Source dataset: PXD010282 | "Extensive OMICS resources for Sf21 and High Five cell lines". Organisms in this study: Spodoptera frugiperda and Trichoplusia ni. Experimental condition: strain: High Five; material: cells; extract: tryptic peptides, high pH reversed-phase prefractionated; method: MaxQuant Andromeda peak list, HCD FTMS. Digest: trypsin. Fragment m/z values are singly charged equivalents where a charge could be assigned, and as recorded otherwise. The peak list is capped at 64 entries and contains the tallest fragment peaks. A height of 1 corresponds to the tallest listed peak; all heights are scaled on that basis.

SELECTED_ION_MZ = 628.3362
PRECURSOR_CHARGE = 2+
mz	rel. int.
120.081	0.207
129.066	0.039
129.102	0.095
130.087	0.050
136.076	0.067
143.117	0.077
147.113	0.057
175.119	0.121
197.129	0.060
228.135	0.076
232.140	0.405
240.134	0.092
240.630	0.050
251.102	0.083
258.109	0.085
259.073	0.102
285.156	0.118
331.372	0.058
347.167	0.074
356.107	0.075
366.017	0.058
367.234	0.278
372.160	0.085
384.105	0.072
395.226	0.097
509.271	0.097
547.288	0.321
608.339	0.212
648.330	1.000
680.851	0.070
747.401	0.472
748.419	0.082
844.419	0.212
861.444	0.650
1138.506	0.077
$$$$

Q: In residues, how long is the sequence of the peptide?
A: The peptide has 12 residues.

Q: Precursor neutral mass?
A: That works out to 1254.658 Da: (m/z − 1.00728) × 2.

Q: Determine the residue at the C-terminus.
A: R (arginine).

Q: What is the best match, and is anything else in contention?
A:
1. [-17.0265]-QIGLNVTSIDGR | 0.99

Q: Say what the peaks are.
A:
* 175.119 = y1
* 232.140 = y2
* 347.167 = y3
* 547.288 = y5
* 648.330 = y6
* 747.401 = y7
* 861.444 = y8
* 395.226 = b4
* 509.271 = b5
* 608.339 = b6
* 844.419 = y8-17
* 197.129 = a2
* 367.234 = a4
* 228.135 = internal LN
* 285.156 = internal GLN

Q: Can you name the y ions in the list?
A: y1, y2, y3, y5, y6, y7 and y8.

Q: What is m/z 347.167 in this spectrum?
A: That's y3 at m/z 347.167, in other words the last 3 residues (DGR), charge 1+.